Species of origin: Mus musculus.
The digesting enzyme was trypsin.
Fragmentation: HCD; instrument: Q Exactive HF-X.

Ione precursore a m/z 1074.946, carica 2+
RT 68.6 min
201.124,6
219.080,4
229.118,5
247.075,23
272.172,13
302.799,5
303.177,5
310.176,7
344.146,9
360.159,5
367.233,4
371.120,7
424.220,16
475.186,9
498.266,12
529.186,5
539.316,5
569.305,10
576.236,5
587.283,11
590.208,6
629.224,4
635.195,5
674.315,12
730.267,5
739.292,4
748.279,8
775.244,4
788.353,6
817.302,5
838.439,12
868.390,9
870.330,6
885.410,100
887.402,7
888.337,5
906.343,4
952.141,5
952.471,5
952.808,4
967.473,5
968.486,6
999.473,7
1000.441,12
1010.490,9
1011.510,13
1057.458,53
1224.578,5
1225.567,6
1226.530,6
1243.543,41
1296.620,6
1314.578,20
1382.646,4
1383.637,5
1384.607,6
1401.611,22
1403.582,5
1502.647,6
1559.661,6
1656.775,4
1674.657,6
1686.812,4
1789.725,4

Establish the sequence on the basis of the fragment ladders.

Neutral mass 2147.877 Da (precursor m/z 1074.946, 2+).

Beginning at water plus a proton (19.018), read the y ions from the C-terminus:
y2 310.176: +291.158 = perhaps K + Y (order unknown)
y3 424.220: +114.044 = N
y4 587.283: +163.063 = Y
y5 674.315: +87.032 = S
y6 788.353: +114.038 = N
y7 885.410: +97.057 = P
y8 1000.441: +115.031 = D
y9 1057.458: +57.017 = G
y10 1243.543: +186.085 = W
y11 1314.578: +71.035 = A
y12 1401.611: +87.033 = S
y13 1502.647: +101.036 = T
y14 1559.661: +57.014 = G
y16 1789.725: +230.064 = possibly D + D
Difference between MH+ and the last y ion: 359.16 = residues left unassigned

b series, read from the N-terminus, starting from a proton (1.007):
b2 247.075: +246.068 = perhaps D + M (order unknown)
b3 360.159: +113.084 = L/I
b4 475.186: +115.027 = D
b5 590.208: +115.022 = D
b7 748.279: +158.071 = perhaps A + S, or G + T (order unknown)
b9 906.343: +158.064 = perhaps A + S, or G + T (order unknown)

Reading, N- to C-terminus: <gap 246.068>LDDGTSAWGDPNSYN<gap 291.158> (unresolved stretches are given as masses). Mass does not tell L from I, so L stands for either.

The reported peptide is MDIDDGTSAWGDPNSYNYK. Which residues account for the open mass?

- MD: calculated 246.067, observed 246.068
- YK: calculated 291.158, observed 291.158
The whole peptide comes to 2147.874 Da, against 2147.877 measured.

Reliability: 0.99
Matched peaks: 310.176 y2, 424.220 y3, 587.283 y4, 674.315 y5, 788.353 y6, 885.410 y7, 1000.441 y8, 1057.458 y9, 1243.543 y10, 1314.578 y11, 1401.611 y12, 1502.647 y13, 1559.661 y14, 1789.725 y16, 247.075 b2, 360.159 b3, 475.186 b4, 590.208 b5, 748.279 b7, 906.343 b9, 868.390 y7-NH3, 629.224 b6-H2O, 730.267 b7-H2O, 817.302 b8-H2O, 888.337 b9-H2O, 219.080 a2, 201.124 int DI-CO, 229.118 int DI, 344.146 int DID